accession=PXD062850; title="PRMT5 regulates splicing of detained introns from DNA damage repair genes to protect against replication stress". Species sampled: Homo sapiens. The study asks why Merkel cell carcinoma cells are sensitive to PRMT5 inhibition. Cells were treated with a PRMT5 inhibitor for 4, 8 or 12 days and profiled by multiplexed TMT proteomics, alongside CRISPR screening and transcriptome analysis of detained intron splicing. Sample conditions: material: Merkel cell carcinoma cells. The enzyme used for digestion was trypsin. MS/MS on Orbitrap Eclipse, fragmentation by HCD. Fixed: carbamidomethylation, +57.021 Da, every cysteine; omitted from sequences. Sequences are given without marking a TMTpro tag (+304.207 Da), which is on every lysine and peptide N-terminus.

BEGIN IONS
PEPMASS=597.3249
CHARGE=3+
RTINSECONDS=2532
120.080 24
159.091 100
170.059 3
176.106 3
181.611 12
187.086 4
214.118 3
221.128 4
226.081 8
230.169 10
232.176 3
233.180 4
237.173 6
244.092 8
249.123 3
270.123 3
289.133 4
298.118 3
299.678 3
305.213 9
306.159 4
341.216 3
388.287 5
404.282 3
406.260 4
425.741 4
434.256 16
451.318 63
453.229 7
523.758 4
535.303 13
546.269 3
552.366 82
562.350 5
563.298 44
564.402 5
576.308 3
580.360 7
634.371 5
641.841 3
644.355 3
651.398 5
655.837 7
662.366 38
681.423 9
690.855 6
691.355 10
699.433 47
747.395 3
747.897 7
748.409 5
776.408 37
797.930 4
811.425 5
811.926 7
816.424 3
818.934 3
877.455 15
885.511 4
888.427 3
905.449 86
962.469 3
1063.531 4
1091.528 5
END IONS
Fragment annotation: 451.32 -> y1 +K, 552.37 -> y2 +T, 699.43 -> y3 +F, 885.51 -> y4 +W, 434.26 -> b1 +E, 563.30 -> b2 +E, 662.37 -> b3 +V, 776.41 -> b4 +N, 905.45 -> b5 +E, 1091.53 -> b6 +W, 681.42 -> y3-H2O, 341.22 -> y3-H2O++, 644.36 -> b3-H2O, 888.43 -> b5-NH3, 406.26 -> a1, 535.30 -> a2, 634.37 -> a3, 748.41 -> a4, 877.46 -> a5, 1063.53 -> a6, 214.12 -> internal-VN, 221.13 -> internal-FT-CO, 226.08 -> internal-NE-H2O, 244.09 -> internal-NE, 249.12 -> internal-FT, 120.08 -> F immonium, 159.09 -> W immonium, 305.21 -> intact tag
Matches:
#1 EEVNEWFTK | 0.99
Formula: C70[13C]14H126N14[15N]4O24
Precursor error: -0.8 ppm
Matched intensity: 79%
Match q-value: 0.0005
Source protein: mRNA turnover protein 4 homolog (MRTO4, Q9UKD2)
Position in protein: 110-118
Protein's organism: Homo sapiens
Precursor neutral mass: 1788.953 Da